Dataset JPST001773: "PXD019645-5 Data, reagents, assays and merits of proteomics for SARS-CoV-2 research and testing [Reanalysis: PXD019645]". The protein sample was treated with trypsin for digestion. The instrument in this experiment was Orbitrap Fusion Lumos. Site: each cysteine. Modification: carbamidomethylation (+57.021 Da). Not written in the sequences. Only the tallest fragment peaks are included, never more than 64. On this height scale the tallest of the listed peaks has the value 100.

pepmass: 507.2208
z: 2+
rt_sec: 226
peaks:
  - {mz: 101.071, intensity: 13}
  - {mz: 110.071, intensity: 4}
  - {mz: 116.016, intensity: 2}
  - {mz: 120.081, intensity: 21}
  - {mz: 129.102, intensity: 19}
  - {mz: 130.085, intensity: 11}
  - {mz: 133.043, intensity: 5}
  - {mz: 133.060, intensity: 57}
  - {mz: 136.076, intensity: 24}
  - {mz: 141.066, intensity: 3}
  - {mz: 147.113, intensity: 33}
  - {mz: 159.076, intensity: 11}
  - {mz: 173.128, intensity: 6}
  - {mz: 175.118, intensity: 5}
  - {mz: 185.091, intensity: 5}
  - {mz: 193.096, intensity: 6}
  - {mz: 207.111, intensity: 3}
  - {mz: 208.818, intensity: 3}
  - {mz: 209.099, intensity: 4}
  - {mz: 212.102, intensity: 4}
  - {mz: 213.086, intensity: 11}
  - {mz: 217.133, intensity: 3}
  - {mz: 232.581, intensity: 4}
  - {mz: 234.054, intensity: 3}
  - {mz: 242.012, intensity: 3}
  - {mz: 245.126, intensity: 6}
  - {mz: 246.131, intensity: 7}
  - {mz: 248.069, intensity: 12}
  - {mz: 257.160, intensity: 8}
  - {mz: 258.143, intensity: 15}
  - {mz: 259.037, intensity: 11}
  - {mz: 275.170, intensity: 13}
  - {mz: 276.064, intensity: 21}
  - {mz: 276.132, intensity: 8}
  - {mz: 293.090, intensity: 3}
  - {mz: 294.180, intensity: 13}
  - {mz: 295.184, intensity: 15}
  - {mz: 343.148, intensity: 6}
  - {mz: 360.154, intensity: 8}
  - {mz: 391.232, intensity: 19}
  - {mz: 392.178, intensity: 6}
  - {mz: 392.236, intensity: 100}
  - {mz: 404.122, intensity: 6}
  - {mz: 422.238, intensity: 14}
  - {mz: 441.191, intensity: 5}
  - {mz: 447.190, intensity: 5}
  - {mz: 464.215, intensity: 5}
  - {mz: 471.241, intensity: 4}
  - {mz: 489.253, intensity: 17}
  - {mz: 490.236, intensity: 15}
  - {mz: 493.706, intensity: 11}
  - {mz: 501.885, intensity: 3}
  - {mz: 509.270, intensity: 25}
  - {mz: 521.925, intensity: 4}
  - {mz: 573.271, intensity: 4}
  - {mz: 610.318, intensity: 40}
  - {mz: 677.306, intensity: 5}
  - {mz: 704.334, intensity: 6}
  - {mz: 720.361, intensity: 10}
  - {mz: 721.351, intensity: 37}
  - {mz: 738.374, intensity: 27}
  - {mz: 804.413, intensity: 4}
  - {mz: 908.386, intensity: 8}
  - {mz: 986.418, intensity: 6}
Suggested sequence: DCQTSFQK (high)
PTMs: only the fixed ones
Calculated mass: 1012.4284 Da
Share of listed intensity explained: 44%
Bond coverage: 6 of 7
Neutral mass: 1012.427 Da
Residues the ladder does not order: D1-C2
Peaks accounted for: 147.113 y1, 275.170 y2, 422.238 y3, 509.270 y4, 610.318 y5, 738.374 y6, 276.064 b2, 404.122 b3, 129.102 y1-H2O, 130.085 y1-NH3, 257.160 y2-H2O, 258.143 y2-NH3, 246.131 y4-H2O^2, 720.361 y6-H2O, 721.351 y6-NH3, 441.191 y7-NH3^2, 248.069 a2, 464.215 int QTSF, 101.071 imm(Q), 120.081 imm(F), 133.043 imm(C(cam))